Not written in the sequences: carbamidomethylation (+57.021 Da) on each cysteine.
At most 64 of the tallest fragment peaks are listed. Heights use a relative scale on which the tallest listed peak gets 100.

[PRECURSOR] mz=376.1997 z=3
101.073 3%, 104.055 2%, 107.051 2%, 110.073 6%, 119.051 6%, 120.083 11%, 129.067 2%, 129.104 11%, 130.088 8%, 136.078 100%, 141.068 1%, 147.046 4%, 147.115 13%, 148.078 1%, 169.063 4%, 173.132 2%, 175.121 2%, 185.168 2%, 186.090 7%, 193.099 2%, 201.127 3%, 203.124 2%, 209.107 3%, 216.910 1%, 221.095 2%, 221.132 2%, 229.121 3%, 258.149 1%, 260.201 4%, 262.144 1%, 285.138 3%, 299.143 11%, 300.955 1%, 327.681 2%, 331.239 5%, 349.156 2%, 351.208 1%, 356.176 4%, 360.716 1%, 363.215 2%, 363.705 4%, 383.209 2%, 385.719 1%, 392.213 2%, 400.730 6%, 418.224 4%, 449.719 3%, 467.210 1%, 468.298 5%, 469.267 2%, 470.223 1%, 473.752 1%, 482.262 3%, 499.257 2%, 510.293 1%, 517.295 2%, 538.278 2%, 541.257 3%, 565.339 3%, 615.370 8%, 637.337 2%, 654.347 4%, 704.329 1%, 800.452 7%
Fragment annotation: y_1 +K (147.115), y_2 +L (260.201), y_3 +A (331.239), y_4 +H (468.298), y_5 +F (615.370), y_7 +GQ (800.452), y_7^2+ (400.730), y_8^2+ +Y (482.262), y_1-18 (129.104), y_1-17 (130.088), y_6-17^2+ (363.705), y_7-17^2+ (392.213), y_8-17^2+ (473.752), a_2 (299.143), int(GQ) (186.090), int(YG-28) (193.099), int(HA) (209.107), int(YG) (221.095), int(FH) (285.138), int(YGQ) (349.156), int(FHA) (356.176), int(GQFH) (470.223), Q immonium (101.073), H immonium (110.073), F immonium (120.083), Y immonium (136.078)
Ranked matches:
* YYGQFHALK [secure]
Modifications: none
Molecular formula: C55H75N13O13
Monoisotopic mass: 1125.5607 Da
Error: +14.7 ppm
Matched intensity: 73%
Backbone bonds with an ion: 7 of 8
From protein: Amino acid ABC transporter ATP-binding protein (RAK27_00095, A0AAW9JR61)
Protein's organism: Carnobacterium maltaromaticum
Observed mass: 1125.577 Da
Order not fixed by the main ion series: G3-Q4

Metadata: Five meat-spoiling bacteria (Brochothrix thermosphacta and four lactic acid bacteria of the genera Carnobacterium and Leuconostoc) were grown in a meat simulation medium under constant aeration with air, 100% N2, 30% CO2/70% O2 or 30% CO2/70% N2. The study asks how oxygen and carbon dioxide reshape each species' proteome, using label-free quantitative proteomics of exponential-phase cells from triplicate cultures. Experimental condition: material: bacterial cells; medium: meat simulation medium; time: exponential growth phase. The proteins were cleaved with trypsin. Measured on Q Exactive HF-X (HCD).